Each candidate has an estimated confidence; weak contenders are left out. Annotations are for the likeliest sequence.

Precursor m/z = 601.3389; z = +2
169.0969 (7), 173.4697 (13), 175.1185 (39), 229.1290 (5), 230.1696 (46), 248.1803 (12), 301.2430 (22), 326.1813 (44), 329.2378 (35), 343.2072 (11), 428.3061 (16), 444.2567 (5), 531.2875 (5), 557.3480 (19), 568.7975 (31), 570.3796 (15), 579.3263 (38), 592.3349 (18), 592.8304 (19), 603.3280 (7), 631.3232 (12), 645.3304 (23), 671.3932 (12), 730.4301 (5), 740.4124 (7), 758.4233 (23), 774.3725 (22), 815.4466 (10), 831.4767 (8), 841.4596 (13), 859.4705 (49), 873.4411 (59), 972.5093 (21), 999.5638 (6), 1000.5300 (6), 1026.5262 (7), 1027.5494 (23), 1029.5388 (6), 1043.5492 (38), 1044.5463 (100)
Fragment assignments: 169.10 -> int(PA) | 175.12 -> y1 | 229.13 -> y2-NH3 | 230.17 -> whole tag | 301.24 -> a1 | 326.18 -> y3-NH3 | 329.24 -> b1 | 343.21 -> y3 | 428.31 -> b2 | 444.26 -> y4 | 531.29 -> y5 | 557.35 -> b3 | 592.33 -> p-H2O++ | 592.83 -> p-NH3++ | 645.33 -> y6 | 671.39 -> b4 | 730.43 -> a5 | 740.41 -> b5-H2O | 758.42 -> b5 | 774.37 -> y7 | 831.48 -> a6 | 841.46 -> b6-H2O | 859.47 -> b6 | 873.44 -> y8
Peptide call: [TMT6plex]-VVENSTPAR
Reliability: 0.99
Mods: a TMT 6/10/11-plex tag on the N-terminus
Matched intensity: 60%
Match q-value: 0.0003
Protein: Mating factor A secretion protein STE6-like protein (CTHT_0039760, G0S4D2)
Position in protein: 28-36

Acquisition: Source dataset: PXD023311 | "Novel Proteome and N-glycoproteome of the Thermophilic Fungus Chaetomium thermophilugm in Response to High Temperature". Sample: Thermochaetoides thermophila. Recorded for this sample: strain: CGMCC 3.17990; material: mycelium; medium: CCM medium; time: 3 days growth; temperature: 30, 50 and 55 °C mixed in one TMT set; fraction: 13. Protease for the digest: trypsin. MS/MS on Q Exactive Plus, fragmentation by HCD.